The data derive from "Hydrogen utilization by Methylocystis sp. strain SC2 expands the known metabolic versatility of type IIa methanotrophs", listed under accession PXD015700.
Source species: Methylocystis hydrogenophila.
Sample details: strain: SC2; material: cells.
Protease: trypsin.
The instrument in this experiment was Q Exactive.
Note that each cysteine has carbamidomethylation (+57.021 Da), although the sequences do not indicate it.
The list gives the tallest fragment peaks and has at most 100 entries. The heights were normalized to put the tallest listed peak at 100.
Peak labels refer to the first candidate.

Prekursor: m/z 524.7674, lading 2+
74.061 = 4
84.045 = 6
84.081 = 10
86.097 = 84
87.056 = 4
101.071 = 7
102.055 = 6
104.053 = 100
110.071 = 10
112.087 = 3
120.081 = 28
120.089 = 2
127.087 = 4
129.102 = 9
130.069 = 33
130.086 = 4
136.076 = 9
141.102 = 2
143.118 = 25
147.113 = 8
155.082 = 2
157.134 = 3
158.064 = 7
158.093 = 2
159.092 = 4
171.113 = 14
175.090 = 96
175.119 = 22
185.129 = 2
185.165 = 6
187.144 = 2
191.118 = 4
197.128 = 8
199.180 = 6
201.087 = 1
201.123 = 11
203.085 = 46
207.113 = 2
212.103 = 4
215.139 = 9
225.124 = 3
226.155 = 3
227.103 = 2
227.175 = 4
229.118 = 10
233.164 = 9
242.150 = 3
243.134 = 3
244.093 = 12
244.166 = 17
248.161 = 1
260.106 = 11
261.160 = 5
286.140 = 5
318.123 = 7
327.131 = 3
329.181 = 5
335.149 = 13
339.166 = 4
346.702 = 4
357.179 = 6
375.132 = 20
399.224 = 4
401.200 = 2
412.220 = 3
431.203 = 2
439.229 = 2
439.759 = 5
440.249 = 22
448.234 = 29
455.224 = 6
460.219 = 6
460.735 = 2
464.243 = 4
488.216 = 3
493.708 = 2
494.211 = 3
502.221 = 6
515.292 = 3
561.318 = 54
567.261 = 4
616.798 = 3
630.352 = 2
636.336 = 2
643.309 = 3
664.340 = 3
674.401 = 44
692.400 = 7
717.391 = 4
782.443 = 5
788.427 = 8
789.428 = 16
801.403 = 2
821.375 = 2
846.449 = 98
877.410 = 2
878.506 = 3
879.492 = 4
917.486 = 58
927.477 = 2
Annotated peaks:
- 175.119: y1
- 335.149: y2
- 448.234: y3
- 561.318: y4
- 674.401: y5
- 789.428: y6
- 846.449: y7
- 917.486: y8
- 203.085: b2
- 260.106: b3
- 375.132: b4
- 488.216: b5
- 158.093: y1-NH3
- 318.123: y2-NH3
- 431.203: y3-NH3
- 175.090: a2
- 460.219: a5
- 199.180: internal IL-CO
- 201.123: internal DI-CO
- 227.175: internal IL
- 229.118: internal DI
- 244.093: internal AGD
- 286.140: internal GDI
- 357.179: internal AGDI
- 399.224: internal GDIL
- 86.097: imm. L/I
- 104.053: imm. M
- 112.087: imm. R-NH3
Hits: {"MAGDILLCR": "99%"}
Mods: only the fixed ones | Calculated mass: 1047.5205 Da | Mass error: -0.3 ppm | Explained intensity: 65% | Bond coverage: 8 of 8 | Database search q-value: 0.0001 | Neutral mass: 1047.520 Da | Residues the ladder does not order: none